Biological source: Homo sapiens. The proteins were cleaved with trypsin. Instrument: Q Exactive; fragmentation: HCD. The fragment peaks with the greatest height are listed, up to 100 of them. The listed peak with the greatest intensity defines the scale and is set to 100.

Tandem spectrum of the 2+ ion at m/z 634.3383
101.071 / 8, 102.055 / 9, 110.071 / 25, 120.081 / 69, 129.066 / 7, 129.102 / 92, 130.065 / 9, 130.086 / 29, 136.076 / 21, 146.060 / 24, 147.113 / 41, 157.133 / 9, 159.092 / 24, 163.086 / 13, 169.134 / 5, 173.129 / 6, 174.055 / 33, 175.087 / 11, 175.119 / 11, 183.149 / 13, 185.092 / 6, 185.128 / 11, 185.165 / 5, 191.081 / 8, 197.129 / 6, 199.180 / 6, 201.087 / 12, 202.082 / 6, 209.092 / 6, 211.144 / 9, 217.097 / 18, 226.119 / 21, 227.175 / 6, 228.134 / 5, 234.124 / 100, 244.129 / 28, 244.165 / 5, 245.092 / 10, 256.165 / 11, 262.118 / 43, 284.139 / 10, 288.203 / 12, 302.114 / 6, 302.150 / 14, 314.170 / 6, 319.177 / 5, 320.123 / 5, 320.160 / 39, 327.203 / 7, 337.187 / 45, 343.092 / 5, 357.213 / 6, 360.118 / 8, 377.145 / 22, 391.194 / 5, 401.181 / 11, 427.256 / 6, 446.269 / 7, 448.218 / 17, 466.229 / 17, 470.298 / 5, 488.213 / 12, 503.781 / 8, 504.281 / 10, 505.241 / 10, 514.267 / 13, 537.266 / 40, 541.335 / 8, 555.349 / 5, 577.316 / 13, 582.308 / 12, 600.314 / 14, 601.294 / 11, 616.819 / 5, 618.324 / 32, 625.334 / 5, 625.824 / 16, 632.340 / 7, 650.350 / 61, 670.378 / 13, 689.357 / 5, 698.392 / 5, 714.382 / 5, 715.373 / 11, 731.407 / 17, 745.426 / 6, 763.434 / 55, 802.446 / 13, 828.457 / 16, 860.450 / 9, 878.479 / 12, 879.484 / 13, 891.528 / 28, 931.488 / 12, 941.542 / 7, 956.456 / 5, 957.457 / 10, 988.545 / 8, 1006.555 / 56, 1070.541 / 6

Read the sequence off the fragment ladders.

The neutral mass calculated from the precursor m/z 634.3383 and charge 2+ is 1266.662 Da.

y series (read from the C-terminus; start 19.018, water plus a proton):
y1 147.113: +128.095 = K
y2 337.187: +190.074 = W(+3.99)
y3 466.229: +129.042 = E
y4 537.266: +71.037 = A
y5 650.350: +113.084 = L/I
y6 763.434: +113.084 = L/I
y7 891.528: +128.094 = K
y8 1006.555: +115.027 = D
MH+ minus the last y ion: 261.11 = tentatively F + N, order unknown

The b-ion series, read from the N-terminus, with a start of 1.007 (one proton):
b2 262.118: +261.111 = tentatively F + N, order unknown
b3 377.145: +115.027 = D
b4 505.241: +128.096 = K
b5 618.324: +113.083 = L/I
b6 731.407: +113.083 = L/I
b7 802.446: +71.039 = A
b8 931.488: +129.042 = E
Interval from the last b ion to the full peptide (MH+ less H2O): 318.17 = unidentified residues

The steps fix <gap 261.111>DKLLAEW[Trp->Kynurenin]K, where a mass stands for residues that they leave open. L = Leu or Ile.

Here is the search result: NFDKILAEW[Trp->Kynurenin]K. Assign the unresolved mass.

- NF: calculated 261.111, observed 261.111
Peptide mass: 1266.661 Da (calculated).

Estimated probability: 90%
Peak identities: {"a2": 234.124, "y1-18": 129.102, "Imm-F": 120.081, "y5": 650.350, "y8": 1006.555, "y6": 763.434, "y2": 337.187, "b2": 262.118, "y1": 147.113, "y4": 537.266, "y2-17": 320.160, "b5": 618.324, "y1-17": 130.086, "int DK": 244.129, "y7": 891.528, "Imm-W": 159.092, "b3": 377.145, "y3-18": 448.218, "y3": 466.229, "b6": 731.407, "parent-17^2+": 625.824, "b5-18": 600.314, "y9^2+": 577.316, "b7": 802.446, "b4-17": 488.213, "int AE": 201.087, "b8": 931.488, "b5-17": 601.294, "int LA": 185.128, "b2-17": 245.092, "b4": 505.241, "int FDKI": 504.281, "Imm-E": 102.055, "int LA-28": 157.133, "y8^2+": 503.781, "b3-17": 360.118, "y8-18": 988.545, "y7^2+": 446.269, "y5-18": 632.340, "int DKI": 357.213, "int IL-28": 199.180, "int ILAE": 427.256, "int EW[Trp->Kynurenin]-18": 302.114, "int LAE": 314.170, "y6-18": 745.426, "int IL": 227.175, "parent-18^2+": 625.334, "int DKIL": 470.298, "int FDK": 391.194, "y2-18": 319.177, "int EW[Trp->Kynurenin]": 320.123, "b6-17": 714.382}